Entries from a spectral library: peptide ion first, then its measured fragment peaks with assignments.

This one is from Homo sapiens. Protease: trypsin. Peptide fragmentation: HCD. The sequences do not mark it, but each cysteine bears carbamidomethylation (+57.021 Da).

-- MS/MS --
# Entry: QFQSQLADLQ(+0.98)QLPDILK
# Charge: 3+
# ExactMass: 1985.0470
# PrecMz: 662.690
| Ion m/z | Abund | assignment |
| ---: | ---: | ---: |
| 101.071 | 35 | a1 |
| 102.055 | 37 |  |
| 104.053 | 6 |  |
| 120.080 | 17 | imm(F) |
| 129.065 | 8 |  |
| 129.102 | 32 | y1-H2O |
| 130.086 | 11 | y1-NH3 |
| 136.075 | 25 |  |
| 143.117 | 8 |  |
| 147.112 | 23 | y1 |
| 157.133 | 20 |  |
| 159.091 | 6 |  |
| 171.112 | 8 |  |
| 175.119 | 24 |  |
| 185.128 | 20 |  |
| 185.164 | 15 |  |
| 187.071 | 7 |  |
| 189.086 | 17 |  |
| 197.128 | 9 |  |
| 201.123 | 23 |  |
| 213.086 | 21 |  |
| 213.159 | 26 |  |
| 215.138 | 18 |  |
| 216.097 | 11 |  |
| 217.081 | 25 |  |
| 225.123 | 8 |  |
| 229.117 | 20 |  |
| 231.112 | 9 |  |
| 240.096 | 16 |  |
| 242.149 | 14 |  |
| 243.133 | 18 |  |
| 248.138 | 6 | a2 |
| 260.196 | 19 | y2 |
| 276.133 | 9 | b2 |
| 289.132 | 6 |  |
| 293.112 | 7 |  |
| 298.175 | 9 |  |
| 300.154 | 24 | internal-LAD |
| 306.158 | 31 |  |
| 308.158 | 6 |  |
| 312.227 | 13 |  |
| 326.170 | 45 | internal-LPD |
| 353.180 | 7 |  |
| 364.148 | 9 |  |
| 366.686 | 6 |  |
| 373.279 | 14 | y3 |
| 383.191 | 7 |  |
| 387.163 | 20 | b3-NH3 |
| 404.190 | 10 | b3 |
| 404.748 | 7 | y7-H2O++ |
| 411.256 | 10 |  |
| 419.157 | 7 |  |
| 435.198 | 16 |  |
| 437.202 | 6 |  |
| 439.253 | 16 | internal-LPDI |
| 456.186 | 6 |  |
| 473.209 | 6 | b4-H2O |
| 474.197 | 8 | b4-NH3 |
| 488.309 | 7 | y4 |
| 491.219 | 7 | b4 |
| 506.238 | 38 |  |
| 508.247 | 12 |  |
| 577.274 | 50 |  |
| 584.246 | 6 |  |
| 585.358 | 100 | y5 |
| 601.273 | 16 | b5-H2O |
| 602.260 | 14 | b5-NH3 |
| 619.282 | 26 | b5 |
| 678.318 | 66 |  |
| 698.440 | 33 | y6 |
| 714.354 | 8 | b6-H2O |
| 715.341 | 20 | b6-NH3 |
| 732.364 | 14 | b6 |
| 763.436 | 7 |  |
| 763.935 | 11 |  |
| 773.388 | 6 |  |
| 785.482 | 6 |  |
| 788.304 | 6 |  |
| 791.403 | 39 |  |
| 803.401 | 7 | b7 |
| 808.485 | 10 | y7-H2O |
| 809.476 | 29 | y7-NH3 |
| 826.500 | 26 | y7 |
| 828.465 | 7 |  |
| 885.001 | 10 |  |
| 895.379 | 11 |  |
| 900.419 | 18 | b8-H2O |
| 902.429 | 15 |  |
| 913.541 | 18 |  |
| 918.428 | 27 | b8 |
| 919.421 | 13 |  |
| 920.445 | 43 |  |
| 937.533 | 16 | y8-H2O |
| 955.544 | 19 | y8 |
| 960.512 | 23 |  |
| 966.415 | 11 |  |
| 1012.616 | 10 |  |
| 1019.516 | 10 |  |
| 1090.549 | 10 |  |
| 1183.657 | 8 | y10 |
Posterior probability: 99%

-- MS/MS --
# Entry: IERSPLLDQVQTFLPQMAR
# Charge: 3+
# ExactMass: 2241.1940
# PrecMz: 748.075
| Ion m/z | Abund | assignment |
| ---: | ---: | ---: |
| 101.071 | 24 | imm(Q) |
| 102.055 | 11 | imm(E) |
| 104.053 | 31 | imm(M) |
| 110.072 | 16 |  |
| 120.081 | 69 | imm(F) |
| 129.102 | 15 |  |
| 130.065 | 6 |  |
| 133.128 | 11 |  |
| 136.076 | 45 |  |
| 137.117 | 9 |  |
| 143.118 | 14 |  |
| 147.113 | 8 |  |
| 155.082 | 7 |  |
| 159.092 | 12 |  |
| 169.134 | 12 |  |
| 171.113 | 8 |  |
| 175.119 | 10 | y1 |
| 180.102 | 6 |  |
| 181.139 | 6 |  |
| 183.113 | 6 |  |
| 183.149 | 7 |  |
| 185.128 | 8 |  |
| 185.165 | 6 |  |
| 197.129 | 11 |  |
| 200.140 | 9 | internal-QV-CO |
| 201.124 | 11 | internal-LD-CO |
| 212.103 | 12 |  |
| 213.160 | 6 |  |
| 215.139 | 6 | a2 |
| 217.135 | 10 |  |
| 221.128 | 6 | internal-TF-CO |
| 226.119 | 7 | internal-PQ |
| 228.134 | 12 | internal-QV |
| 229.117 | 9 | internal-LD |
| 233.165 | 9 |  |
| 242.150 | 6 |  |
| 244.092 | 16 | internal-DQ |
| 246.181 | 6 |  |
| 249.123 | 6 | internal-TF |
| 301.657 | 18 | y5++ |
| 305.099 | 31 |  |
| 377.196 | 6 | y3 |
| 418.183 | 12 |  |
| 462.763 | 10 | b8++ |
| 471.277 | 14 |  |
| 475.204 | 7 |  |
| 526.790 | 23 | b9++ |
| 549.338 | 7 |  |
| 576.329 | 7 | b10++ |
| 576.828 | 7 | b10++ 13C |
| 585.272 | 7 |  |
| 602.308 | 100 | y5 |
| 681.873 | 8 | b12-H2O++ |
| 682.377 | 12 | b12-H2O++ 13C |
| 691.375 | 10 |  |
| 696.408 | 24 | b6 |
| 715.392 | 31 | y6 |
| 717.387 | 6 |  |
| 721.885 | 6 |  |
| 735.401 | 6 |  |
| 736.400 | 6 |  |
| 742.411 | 6 |  |
| 778.430 | 6 |  |
| 784.441 | 9 |  |
| 792.425 | 21 |  |
| 809.490 | 26 | b7 |
| 812.460 | 8 |  |
| 843.448 | 11 |  |
| 844.479 | 36 |  |
| 847.457 | 6 |  |
| 851.457 | 9 |  |
| 854.411 | 7 |  |
| 862.461 | 37 | y7 |
| 868.464 | 6 |  |
| 908.486 | 6 |  |
| 921.471 | 12 |  |
| 924.515 | 34 | b8 |
| 926.503 | 6 |  |
| 932.050 | 6 |  |
| 935.552 | 10 |  |
| 959.023 | 7 |  |
| 959.549 | 10 |  |
| 963.511 | 47 | y8 |
| 983.454 | 6 |  |
| 1015.583 | 8 |  |
| 1022.523 | 11 |  |
| 1052.572 | 34 | b9 |
| 1056.520 | 6 |  |
| 1061.529 | 10 |  |
| 1073.560 | 10 | y9-H2O |
| 1074.546 | 15 | y9-NH3 |
| 1079.540 | 29 |  |
| 1091.568 | 45 | y9 |
| 1097.504 | 10 |  |
| 1123.648 | 10 | a10 |
| 1125.647 | 8 |  |
| 1151.645 | 21 | b10 |
| 1185.573 | 7 |  |
| 1190.636 | 9 | y10 |
| 1192.628 | 10 |  |
Posterior probability: 99%

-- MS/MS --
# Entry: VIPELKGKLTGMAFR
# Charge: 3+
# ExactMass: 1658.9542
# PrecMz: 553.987
| Ion m/z | Abund | assignment |
| ---: | ---: | ---: |
| 101.071 | 4 |  |
| 102.055 | 4 | imm(E) |
| 104.053 | 4 | imm(M) |
| 110.072 | 16 |  |
| 120.081 | 39 | imm(F) |
| 129.103 | 8 |  |
| 130.065 | 4 |  |
| 136.076 | 18 |  |
| 137.104 | 6 |  |
| 137.116 | 9 |  |
| 143.118 | 39 |  |
| 145.097 | 3 |  |
| 147.113 | 6 |  |
| 155.128 | 9 |  |
| 157.133 | 5 |  |
| 158.092 | 6 | y1-NH3 |
| 159.092 | 16 |  |
| 171.113 | 5 |  |
| 173.093 | 4 |  |
| 173.129 | 10 |  |
| 175.119 | 30 | y1 |
| 183.113 | 5 |  |
| 185.129 | 7 |  |
| 185.165 | 100 | a2 |
| 187.144 | 4 |  |
| 191.118 | 3 |  |
| 197.129 | 6 |  |
| 199.108 | 63 |  |
| 199.180 | 8 |  |
| 200.139 | 12 |  |
| 201.124 | 11 |  |
| 207.111 | 4 |  |
| 213.160 | 19 | b2 |
| 215.139 | 14 |  |
| 227.103 | 64 |  |
| 227.175 | 3 |  |
| 228.134 | 4 |  |
| 229.119 | 3 |  |
| 235.118 | 5 |  |
| 243.135 | 4 |  |
| 251.150 | 3 |  |
| 256.174 | 7 |  |
| 297.155 | 11 |  |
| 305.160 | 7 | y2-NH3 |
| 314.181 | 3 |  |
| 318.672 | 3 |  |
| 322.186 | 6 | y2 |
| 340.186 | 10 | internal-IPE |
| 351.177 | 7 |  |
| 357.215 | 3 |  |
| 372.167 | 8 |  |
| 376.197 | 4 | y3-NH3 |
| 393.224 | 7 | y3 |
| 410.242 | 4 |  |
| 432.241 | 3 |  |
| 440.296 | 3 |  |
| 454.226 | 5 |  |
| 464.264 | 5 |  |
| 469.268 | 5 |  |
| 477.591 | 3 |  |
| 482.754 | 5 |  |
| 483.261 | 20 |  |
| 497.779 | 15 |  |
| 524.265 | 5 | y4 |
| 527.276 | 3 |  |
| 531.282 | 6 |  |
| 535.298 | 6 |  |
| 546.289 | 7 |  |
| 560.285 | 3 |  |
| 581.286 | 19 | y5 |
| 595.314 | 3 |  |
| 602.337 | 4 |  |
| 602.827 | 5 |  |
| 611.343 | 57 |  |
| 624.418 | 4 |  |
| 636.333 | 3 |  |
| 653.367 | 5 |  |
| 666.344 | 3 |  |
| 666.857 | 14 |  |
| 667.360 | 16 |  |
| 672.342 | 4 |  |
| 675.864 | 56 |  |
| 682.336 | 34 | y6 |
| 684.331 | 4 |  |
| 706.881 | 4 |  |
| 715.884 | 8 |  |
| 724.391 | 60 |  |
| 724.891 | 61 |  |
| 778.401 | 3 |  |
| 779.422 | 4 |  |
| 787.377 | 3 |  |
| 795.419 | 36 | y7 |
| 827.444 | 3 |  |
| 937.529 | 6 |  |
| 938.519 | 3 |  |
| 994.553 | 17 |  |
| 1091.560 | 4 |  |
| 1108.594 | 17 |  |
| 1204.642 | 3 |  |
| 1221.681 | 6 |  |
Posterior probability: 90%